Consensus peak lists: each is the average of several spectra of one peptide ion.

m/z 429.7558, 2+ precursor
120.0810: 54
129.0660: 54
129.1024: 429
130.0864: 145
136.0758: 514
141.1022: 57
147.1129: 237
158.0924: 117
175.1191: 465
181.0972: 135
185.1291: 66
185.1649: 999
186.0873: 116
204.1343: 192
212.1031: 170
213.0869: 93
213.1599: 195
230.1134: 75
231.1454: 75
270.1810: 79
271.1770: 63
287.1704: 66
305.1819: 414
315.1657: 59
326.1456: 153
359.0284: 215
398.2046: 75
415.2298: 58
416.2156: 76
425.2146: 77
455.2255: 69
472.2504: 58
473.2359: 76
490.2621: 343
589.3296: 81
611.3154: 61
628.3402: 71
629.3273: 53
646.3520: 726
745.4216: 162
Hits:
1) IVGVGQTGK: secure
PTMs: none; Monoisotopic mass: 857.4971 Da; Backbone bonds with an ion: 7 of 8; Source protein: Tail-specific protease (prc, P23865); Protein's organism: Escherichia coli; Residues whose order the peaks leave open: G5-Q6
Ions assigned: 185.1649 -> a2 | 646.3520 -> y7 | 129.1024 -> y1-H2O | 305.1819 -> y3 | 490.2621 -> y5 | 147.1129 -> y1 | 213.1599 -> b2 | 204.1343 -> y2 | 212.1031 -> internal QT-H2O | 745.4216 -> y8 | 130.0864 -> y1-NH3 | 158.0924 -> internal GQ-CO | 186.0873 -> internal GQ | 589.3296 -> y6 | 270.1810 -> b3 | 473.2359 -> y5-NH3 | 416.2156 -> y4-NH3 | 230.1134 -> internal QT | 628.3402 -> y7-H2O | 287.1704 -> y3-H2O | 315.1657 -> y7-NH3++ | 415.2298 -> y4-H2O | 472.2504 -> y5-H2O | 629.3273 -> y7-NH3

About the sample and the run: Origin (species): Escherichia coli. The spectra were recorded with HCD fragmentation.